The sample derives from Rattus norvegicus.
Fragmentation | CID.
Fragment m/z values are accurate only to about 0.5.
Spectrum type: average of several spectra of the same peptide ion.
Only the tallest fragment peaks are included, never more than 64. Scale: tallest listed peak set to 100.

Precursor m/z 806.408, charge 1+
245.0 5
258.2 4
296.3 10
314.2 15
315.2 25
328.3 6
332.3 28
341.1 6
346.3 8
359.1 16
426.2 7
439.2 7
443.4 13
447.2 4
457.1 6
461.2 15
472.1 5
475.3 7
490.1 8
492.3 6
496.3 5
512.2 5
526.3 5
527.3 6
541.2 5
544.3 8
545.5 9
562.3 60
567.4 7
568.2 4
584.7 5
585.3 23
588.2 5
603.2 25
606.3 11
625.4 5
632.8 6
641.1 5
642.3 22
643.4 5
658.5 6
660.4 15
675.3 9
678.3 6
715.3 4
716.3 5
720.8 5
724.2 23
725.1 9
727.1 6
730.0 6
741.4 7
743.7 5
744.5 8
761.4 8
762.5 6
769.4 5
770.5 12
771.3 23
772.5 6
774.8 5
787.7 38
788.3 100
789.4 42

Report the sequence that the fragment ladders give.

Neutral precursor mass: 805.401 Da, from m/z 806.408 at charge 1+.

y ions read from the C-terminal end; the starting point is water plus a proton (19.018):
y? 332.3: +313.3 = a stretch of undetermined residues
y? 461.2: +128.9 = E
y? 562.3: +101.1 = T
y? 675.3: +113.0 = L/I
Intact peptide (MH+) less the final y ion: 131.1 = M

Reading the b ions from the N-terminus, with a proton (1.007) as the start:
b? 603.2: +602.2 = a stretch of undetermined residues
b? 660.4: +57.2 = G
The gap from the last b ion to the whole peptide (MH+, less water) is 128.0, which corresponds to K/Q

Across the two ladders, b 603.2 to the complement of y 332.3: 128.1 = K/Q

MLTEQGK is the matched peptide, and its calculated mass is 805.400 Da. Note that the steps do not separate L from I or K from Q.

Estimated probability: 99%
Fragment annotation:
- 788.3: precursor-H2O
- 562.3: y5
- 332.3: y3
- 603.2: b5
- 315.2: y3-NH3
- 585.3: b5-H2O
- 642.3: b6-H2O
- 461.2: y4
- 314.2: y3-H2O
- 660.4: b6
- 675.3: y6
- 544.3: y5-H2O
- 643.4: b6-H2O M+1